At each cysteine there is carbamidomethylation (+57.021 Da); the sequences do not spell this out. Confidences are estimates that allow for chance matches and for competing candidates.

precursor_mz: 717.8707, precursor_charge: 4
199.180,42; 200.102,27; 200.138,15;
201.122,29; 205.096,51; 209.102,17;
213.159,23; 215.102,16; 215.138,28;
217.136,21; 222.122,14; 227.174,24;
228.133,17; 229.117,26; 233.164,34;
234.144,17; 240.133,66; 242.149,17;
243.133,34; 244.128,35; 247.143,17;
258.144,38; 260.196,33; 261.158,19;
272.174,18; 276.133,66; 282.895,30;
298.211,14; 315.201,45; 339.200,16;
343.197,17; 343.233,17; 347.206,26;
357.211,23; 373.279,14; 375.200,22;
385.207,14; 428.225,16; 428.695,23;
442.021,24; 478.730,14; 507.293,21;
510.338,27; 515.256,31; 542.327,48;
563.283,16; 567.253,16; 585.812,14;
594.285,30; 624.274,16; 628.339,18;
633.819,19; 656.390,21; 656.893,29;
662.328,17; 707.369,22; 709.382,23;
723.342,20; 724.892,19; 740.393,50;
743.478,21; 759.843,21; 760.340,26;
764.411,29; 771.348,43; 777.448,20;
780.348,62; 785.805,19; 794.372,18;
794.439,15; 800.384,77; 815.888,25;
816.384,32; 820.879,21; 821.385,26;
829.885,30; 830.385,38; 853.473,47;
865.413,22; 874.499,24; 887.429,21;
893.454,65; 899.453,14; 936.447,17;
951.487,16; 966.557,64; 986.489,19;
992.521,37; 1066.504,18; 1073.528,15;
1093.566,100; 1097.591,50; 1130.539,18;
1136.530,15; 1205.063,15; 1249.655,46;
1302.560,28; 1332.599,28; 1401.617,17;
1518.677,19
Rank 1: EKVEGELRDICDDVLMLLDDHLIK (90%)
Formula: C123H206N32O42S2
Monoisotopic mass: 2867.4409 Da
Cleavages seen: 11 of 23
Neutral mass: 2867.454 Da
Fragment ions:
mz,ion
260.196,y(2)
373.279,y(3)
510.338,y(4)
740.393,y(6)
853.473,y(7)
966.557,y(8)
1097.591,y(9)
258.144,b(2)
357.211,b(3)
780.348,b(13)++
829.885,b(14)++
240.133,b(2)-H2O
339.200,b(3)-H2O
771.348,b(13)-H2O++
820.879,b(14)-H2O++
821.385,b(14)-H2O++ 13C
830.385,b(14)++ 13C

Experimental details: Organism of origin: Sparus aurata. Recorded for this sample: material: skin mucus; treatment: hypoxia. Enzymatic digestion was performed using trypsin. What were the spectra measured on? Q Exactive.